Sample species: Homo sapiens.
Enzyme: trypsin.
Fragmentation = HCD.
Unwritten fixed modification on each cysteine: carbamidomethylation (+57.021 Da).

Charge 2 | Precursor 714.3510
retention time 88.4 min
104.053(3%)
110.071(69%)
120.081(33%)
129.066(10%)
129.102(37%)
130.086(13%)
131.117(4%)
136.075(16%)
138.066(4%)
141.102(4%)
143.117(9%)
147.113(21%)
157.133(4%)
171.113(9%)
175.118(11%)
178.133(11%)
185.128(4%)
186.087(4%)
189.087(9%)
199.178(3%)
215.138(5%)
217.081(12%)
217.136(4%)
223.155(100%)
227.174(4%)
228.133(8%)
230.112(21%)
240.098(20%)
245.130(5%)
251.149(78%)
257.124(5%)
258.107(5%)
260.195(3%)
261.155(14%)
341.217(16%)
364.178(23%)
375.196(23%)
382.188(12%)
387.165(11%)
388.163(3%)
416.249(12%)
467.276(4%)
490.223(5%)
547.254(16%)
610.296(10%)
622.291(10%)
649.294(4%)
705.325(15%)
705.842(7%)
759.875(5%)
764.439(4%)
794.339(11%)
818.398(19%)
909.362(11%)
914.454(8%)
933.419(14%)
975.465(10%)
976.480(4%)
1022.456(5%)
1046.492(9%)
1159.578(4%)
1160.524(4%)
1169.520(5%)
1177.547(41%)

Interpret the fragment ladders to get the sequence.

The 2+ precursor ion, m/z 714.3510, has neutral mass 1426.687 Da.

From a start of water plus a proton (19.018), the y ions read from the C-terminal end:
y1 147.113: +128.095 = K
y2 261.155: +114.042 = N
y3 375.196: +114.041 = N
y4 490.223: +115.027 = a mass that would fit D
y5 547.254: +57.031 = G
y7 705.325: +158.071 = a gap consistent with A + S, or G + T
y8 818.398: +113.073 = L/I
y9 933.419: +115.021 = D
y10 1046.492: +113.073 = L/I
y11 1177.547: +131.055 = M
From the last y ion to the whole peptide (MH+): 250.15 = a gap consistent with H + L/I

The b-ion series, read from the N-terminus, with a start of 1.007 (one proton):
b2 251.149: +250.142 = a gap consistent with H + L/I
b3 382.188: +131.039 = M
b5 610.296: +228.108 = a gap consistent with D + L/I, or E + V, or M + P

Partial sequence: {250.142}MLDL{158.071}G{115.027}NNK. L stands for leucine or isoleucine, which have the same mass.

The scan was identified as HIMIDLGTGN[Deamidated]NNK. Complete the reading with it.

250.142 Da is HI, whose residues add up to 250.143.
158.071 Da is GT, whose residues add up to 158.069.
115.027 Da is N[Deamidated], whose residues add up to 115.027.
The peptide's calculated mass is 1426.687 Da.

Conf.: 0.95
Peak identities: {"y1": 147.113, "y2": 261.155, "y3": 375.196, "y4": 490.223, "y5": 547.254, "y7": 705.325, "y8": 818.398, "y9": 933.419, "y10": 1046.492, "y11": 1177.547, "b2": 251.149, "b3": 382.188, "b5": 610.296, "y1-H2O": 129.102, "y1-NH3": 130.086, "y11-NH3": 1160.524, "b3-H2O": 364.178, "a2": 223.155, "p-NH3++": 705.842, "int(LG-CO)": 143.117, "int(LG)": 171.113, "int(IM-CO)": 217.136, "int(IM)": 245.130, "imm M": 104.053, "imm H": 110.071}